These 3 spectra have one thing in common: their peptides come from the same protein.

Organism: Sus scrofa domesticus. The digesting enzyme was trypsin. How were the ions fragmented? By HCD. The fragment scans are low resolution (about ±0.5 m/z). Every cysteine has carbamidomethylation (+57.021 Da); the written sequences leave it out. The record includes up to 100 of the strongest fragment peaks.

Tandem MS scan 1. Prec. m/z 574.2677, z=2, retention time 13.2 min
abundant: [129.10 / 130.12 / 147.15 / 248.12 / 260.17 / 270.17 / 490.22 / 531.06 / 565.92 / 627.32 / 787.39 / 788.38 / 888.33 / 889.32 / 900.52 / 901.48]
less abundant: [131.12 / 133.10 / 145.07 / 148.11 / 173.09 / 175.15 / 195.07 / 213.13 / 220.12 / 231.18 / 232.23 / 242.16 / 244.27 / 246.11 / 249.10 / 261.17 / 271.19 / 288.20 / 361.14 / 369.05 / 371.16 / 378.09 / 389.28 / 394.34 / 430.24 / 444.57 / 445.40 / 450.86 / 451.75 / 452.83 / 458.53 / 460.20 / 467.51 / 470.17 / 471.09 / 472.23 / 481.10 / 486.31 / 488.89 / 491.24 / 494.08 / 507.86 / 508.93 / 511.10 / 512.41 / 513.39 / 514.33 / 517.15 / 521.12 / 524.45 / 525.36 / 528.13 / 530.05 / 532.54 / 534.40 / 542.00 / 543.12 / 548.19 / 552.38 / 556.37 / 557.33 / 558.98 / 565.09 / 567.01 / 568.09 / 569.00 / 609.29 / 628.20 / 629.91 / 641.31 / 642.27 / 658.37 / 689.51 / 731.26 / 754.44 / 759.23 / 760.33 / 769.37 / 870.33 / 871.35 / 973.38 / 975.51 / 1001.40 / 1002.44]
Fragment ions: y1 +K (147.15), y2 +I (260.17), y3 +E (389.28), y4 +T (490.22), y5 +H (627.32), y6 +C (787.39), y6^2 (394.34), y7 +L (900.52), y7^2 (450.86), y8^2 +C (531.06), b2 +SC (248.12), b3 +L (361.14), b4 +C (521.12), b6 +HT (759.23), b7 +E (888.33), b8 +I (1001.40), y1-H2O (129.10), y2-H2O (242.16), y4-H2O (472.23), y5-H2O (609.29), y6-H2O (769.37), b7-H2O (870.33), a2 (220.12), precursor-H2O^2 (565.09), y4 iso1 (491.24), b7-H2O iso1 (871.35), b7 iso1 (889.32), b8 iso1 (1002.44)
Best candidate: SCLCHTEIK (confident)

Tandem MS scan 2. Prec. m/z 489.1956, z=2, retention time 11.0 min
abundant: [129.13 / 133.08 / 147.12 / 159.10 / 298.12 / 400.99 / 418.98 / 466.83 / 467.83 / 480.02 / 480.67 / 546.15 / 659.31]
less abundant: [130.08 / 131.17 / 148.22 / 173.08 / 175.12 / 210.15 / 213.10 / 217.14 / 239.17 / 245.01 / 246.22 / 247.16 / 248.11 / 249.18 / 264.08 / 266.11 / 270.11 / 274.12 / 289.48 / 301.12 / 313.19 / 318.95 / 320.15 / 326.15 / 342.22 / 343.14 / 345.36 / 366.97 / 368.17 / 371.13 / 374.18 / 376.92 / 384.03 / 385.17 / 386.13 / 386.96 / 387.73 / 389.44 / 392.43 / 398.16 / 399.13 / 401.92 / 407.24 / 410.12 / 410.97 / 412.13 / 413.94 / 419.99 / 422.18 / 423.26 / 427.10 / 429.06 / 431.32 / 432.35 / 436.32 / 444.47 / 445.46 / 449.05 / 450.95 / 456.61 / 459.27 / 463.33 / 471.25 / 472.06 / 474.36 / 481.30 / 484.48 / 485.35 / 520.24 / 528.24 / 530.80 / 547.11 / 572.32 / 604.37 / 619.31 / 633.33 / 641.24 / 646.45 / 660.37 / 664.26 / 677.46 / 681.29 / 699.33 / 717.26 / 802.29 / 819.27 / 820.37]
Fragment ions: y3 +HTE (386.13), y4 +C (546.15), y5 +L (659.31), y6 +C (819.27), b2 +AS (159.10), y5-H2O (641.24), b3-H2O (301.12), a2 (131.17), precursor-H2O^2 (480.02)
Best candidate: ASCLCHTE (confident)

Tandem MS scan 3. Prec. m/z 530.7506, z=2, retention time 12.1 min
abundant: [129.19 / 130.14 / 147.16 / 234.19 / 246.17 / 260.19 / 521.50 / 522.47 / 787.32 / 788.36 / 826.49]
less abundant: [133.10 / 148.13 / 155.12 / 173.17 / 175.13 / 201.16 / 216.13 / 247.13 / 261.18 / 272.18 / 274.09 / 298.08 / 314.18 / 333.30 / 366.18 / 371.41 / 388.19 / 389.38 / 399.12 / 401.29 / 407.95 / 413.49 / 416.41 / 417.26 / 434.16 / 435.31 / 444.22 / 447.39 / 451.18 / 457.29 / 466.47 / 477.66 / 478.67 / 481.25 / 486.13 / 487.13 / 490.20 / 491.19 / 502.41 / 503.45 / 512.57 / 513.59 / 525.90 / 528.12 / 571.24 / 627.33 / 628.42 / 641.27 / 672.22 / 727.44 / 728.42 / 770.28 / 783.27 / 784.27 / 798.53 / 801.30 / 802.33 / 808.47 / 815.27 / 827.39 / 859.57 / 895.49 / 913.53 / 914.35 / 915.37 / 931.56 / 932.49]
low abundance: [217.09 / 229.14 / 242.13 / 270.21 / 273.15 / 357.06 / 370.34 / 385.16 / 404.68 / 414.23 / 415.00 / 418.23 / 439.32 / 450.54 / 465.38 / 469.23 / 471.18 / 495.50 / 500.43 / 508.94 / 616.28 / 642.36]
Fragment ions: y1 +K (147.16), y2 +I (260.19), y4 +TE (490.20), y5 +H (627.33), y5^2 (314.18), y6 +C (787.32), b2 +CL (274.09), b3 +C (434.16), b4 +H (571.24), b5 +T (672.22), b6 +E (801.30), y2-H2O (242.13), y6-H2O^2 (385.16), b6-H2O (783.27), a1 (133.10), a2 (246.17), precursor-H2O^2 (521.50)
Best candidate: CLCHTEIK (confident)

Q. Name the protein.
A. Cysteine rich secretory protein 1 (CRISP1, A0A8D0S0L0).

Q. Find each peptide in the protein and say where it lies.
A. ASCLCHTE (240-247), SCLCHTEIK (241-249), CLCHTEIK (242-249).

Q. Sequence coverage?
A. 10 of 249 residues (4%).